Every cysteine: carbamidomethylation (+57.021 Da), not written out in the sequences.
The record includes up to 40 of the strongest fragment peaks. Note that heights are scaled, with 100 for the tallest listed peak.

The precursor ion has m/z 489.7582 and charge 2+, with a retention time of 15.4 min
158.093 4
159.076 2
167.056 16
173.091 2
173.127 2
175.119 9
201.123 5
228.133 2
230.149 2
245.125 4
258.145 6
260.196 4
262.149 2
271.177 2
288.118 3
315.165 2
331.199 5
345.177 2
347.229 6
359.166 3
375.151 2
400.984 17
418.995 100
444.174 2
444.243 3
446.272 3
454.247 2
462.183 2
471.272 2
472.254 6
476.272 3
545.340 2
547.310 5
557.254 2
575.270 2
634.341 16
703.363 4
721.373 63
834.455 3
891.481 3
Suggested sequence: SGISSAESLK 99%
Modifications: none; Chemical formula: C40H71N11O17; Calculated monoisotopic mass: 977.5029 Da; Precursor error: -1.1 ppm; Explained intensity: 37%; Bonds covered: 8 of 9; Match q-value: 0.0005
Interpreted peaks:
y2	260.196
y3	347.229
y4	476.272
y5	547.310
y6	634.341
y7	721.373
y8	834.455
y9	891.481
b3	258.145
b4	345.177
y7-18	703.363
a3	230.149
internal SAE	288.118
internal SSAE	375.151

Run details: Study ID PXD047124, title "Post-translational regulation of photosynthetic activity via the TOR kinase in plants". Origin (species): Nicotiana benthamiana. The sample: material: leaf; treatment: biotin labelling; time: 30 min; extract: streptavidin enrichment of biotinylated proteins. The digestion used trypsin. Which instrument and fragmentation? Q Exactive and HCD.